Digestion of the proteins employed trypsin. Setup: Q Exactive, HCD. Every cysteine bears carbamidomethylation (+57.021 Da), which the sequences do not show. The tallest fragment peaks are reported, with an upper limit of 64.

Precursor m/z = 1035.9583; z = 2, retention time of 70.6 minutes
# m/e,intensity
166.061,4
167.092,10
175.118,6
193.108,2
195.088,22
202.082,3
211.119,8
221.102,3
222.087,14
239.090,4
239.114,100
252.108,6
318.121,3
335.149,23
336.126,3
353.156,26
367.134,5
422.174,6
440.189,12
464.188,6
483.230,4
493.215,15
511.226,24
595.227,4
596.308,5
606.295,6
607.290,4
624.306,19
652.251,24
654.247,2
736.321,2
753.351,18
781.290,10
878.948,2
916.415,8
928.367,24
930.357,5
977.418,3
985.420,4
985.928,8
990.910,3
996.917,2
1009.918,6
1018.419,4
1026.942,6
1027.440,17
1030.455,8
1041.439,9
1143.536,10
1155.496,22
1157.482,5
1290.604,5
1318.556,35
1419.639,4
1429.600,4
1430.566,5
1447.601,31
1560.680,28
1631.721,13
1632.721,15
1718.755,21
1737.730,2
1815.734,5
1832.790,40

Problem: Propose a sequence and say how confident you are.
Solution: THNSALEYNIFEGMECR
Confidence in the match: secure, 99%

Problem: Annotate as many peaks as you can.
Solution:
| m/z | ion |
|---|---|
| 175.118 | y1 |
| 202.082 | internal-NS |
| 211.119 | a2 |
| 221.102 | b2-H2O |
| 239.114 | b2 |
| 252.108 | internal-HN |
| 318.121 | y2-NH3 |
| 335.149 | y2 |
| 336.126 | b3-NH3 |
| 353.156 | b3 |
| 422.174 | b4-H2O |
| 440.189 | b4 |
| 464.188 | y3 |
| 483.230 | a5 |
| 493.215 | b5-H2O |
| 511.226 | b5 |
| 595.227 | y4 |
| 606.295 | b6-H2O |
| 607.290 | b6-NH3 |
| 624.306 | b6 |
| 652.251 | y5 |
| 736.321 | b7-NH3 |
| 753.351 | b7 |
| 781.290 | y6 |
| 916.415 | b8 |
| 928.367 | y7 |
| 985.420 | y16^2 |
| 985.928 | y16^2 13C |
| 1026.942 | precursor-H2O^2 |
| 1027.440 | precursor-NH3^2 |
| 1030.455 | b9 |
| 1041.439 | y8 |
| 1143.536 | b10 |
| 1155.496 | y9 |
| 1290.604 | b11 |
| 1318.556 | y10 |
| 1419.639 | b12 |
| 1429.600 | y11-H2O |
| 1430.566 | y11-NH3 |
| 1447.601 | y11 |
| 1560.680 | y12 |
| 1631.721 | y13 |
| 1632.721 | y13 13C |
| 1718.755 | y14 |
| 1815.734 | y15-NH3 |
| 1832.790 | y15 |